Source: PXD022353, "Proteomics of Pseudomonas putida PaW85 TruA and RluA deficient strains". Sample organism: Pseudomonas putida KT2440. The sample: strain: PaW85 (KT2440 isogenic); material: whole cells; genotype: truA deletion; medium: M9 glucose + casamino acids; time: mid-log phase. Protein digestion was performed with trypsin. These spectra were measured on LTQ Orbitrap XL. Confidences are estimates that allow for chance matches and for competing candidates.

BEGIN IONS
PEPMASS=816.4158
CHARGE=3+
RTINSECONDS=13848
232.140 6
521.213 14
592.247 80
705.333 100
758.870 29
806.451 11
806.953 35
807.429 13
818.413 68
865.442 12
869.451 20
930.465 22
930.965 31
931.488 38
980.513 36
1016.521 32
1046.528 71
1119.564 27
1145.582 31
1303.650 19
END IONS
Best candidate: LADRLDGQFQSAVDLILAC[+57.0215]EGR
Estimated confidence: near certain, 99%
Modifications: carbamidomethylation on C19
Elemental formula: C104H171N31O35S
Theoretical neutral mass: 2446.2275 Da
Mass error: -0.8 ppm
Matched intensity: 78%
Bonds covered: 11 of 21
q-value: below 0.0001
Taxon: Pseudomonas putida
Precursor neutral mass: 2446.226 Da
Order taken from the database: L1-Q8, S11-A12, C19-E20, G21-R22
Annotated peaks: 232.140 y2, 521.213 y4, 592.247 y5, 705.333 y6, 818.413 y7, 931.488 y8, 1046.528 y9, 1145.582 y10, 1303.650 y12, 869.451 b8, 1016.521 b9, 758.870 b14^2, 930.965 y17-18^2